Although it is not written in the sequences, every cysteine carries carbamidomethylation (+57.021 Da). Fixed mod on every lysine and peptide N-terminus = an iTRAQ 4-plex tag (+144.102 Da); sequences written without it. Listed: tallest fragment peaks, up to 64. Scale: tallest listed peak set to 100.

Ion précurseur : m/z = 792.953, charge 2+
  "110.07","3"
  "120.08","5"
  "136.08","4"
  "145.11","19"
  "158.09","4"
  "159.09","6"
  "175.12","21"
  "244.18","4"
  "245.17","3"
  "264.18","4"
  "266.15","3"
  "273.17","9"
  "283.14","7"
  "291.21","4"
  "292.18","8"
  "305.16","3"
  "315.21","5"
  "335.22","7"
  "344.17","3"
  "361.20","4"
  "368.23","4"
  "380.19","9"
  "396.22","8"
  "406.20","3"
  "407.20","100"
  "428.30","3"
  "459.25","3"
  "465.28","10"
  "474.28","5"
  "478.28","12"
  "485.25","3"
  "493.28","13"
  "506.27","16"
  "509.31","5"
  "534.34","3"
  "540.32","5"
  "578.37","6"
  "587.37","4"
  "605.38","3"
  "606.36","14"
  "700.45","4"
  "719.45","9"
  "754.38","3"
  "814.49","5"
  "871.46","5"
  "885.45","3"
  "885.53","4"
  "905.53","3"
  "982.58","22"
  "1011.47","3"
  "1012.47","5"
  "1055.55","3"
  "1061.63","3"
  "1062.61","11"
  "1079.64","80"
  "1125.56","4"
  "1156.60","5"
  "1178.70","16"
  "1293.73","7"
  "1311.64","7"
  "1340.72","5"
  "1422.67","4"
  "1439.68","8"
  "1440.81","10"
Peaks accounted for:
175.12  y1
361.20  y2
474.28  y3
587.37  y4
700.45  y5
814.49  y6
885.53  y7
982.58  y8
1079.64  y9
540.32  y9(2+)
1178.70  y10
1293.73  y11
292.18  b1
407.20  b2
506.27  b3
158.09  y1-17
344.17  y2-17
1062.61  y9-17
264.18  a1
478.28  a3
266.15  internal PPA
283.14  internal PAN
380.19  internal PPAN
396.22  internal PANL
493.28  internal PPANL
509.31  internal PANLI
606.36  internal PPANLI
120.08  imm F
159.09  imm W
145.11  intact tag
Leading candidate: FDVPPANLILWR [99%]
Modified residues: only the fixed ones
Chemical formula: C74[13C]3H117N18[15N]O17
Backbone bonds with an ion: 11 of 11
Observed mass: 1583.891 Da

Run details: This one is from Mus musculus. Recorded for this sample: material: sperm; itraq mix: Cmtm4 knockout and wild type. Enzyme used for proteolysis: trypsin. Mass spectrometer used: Q Exactive.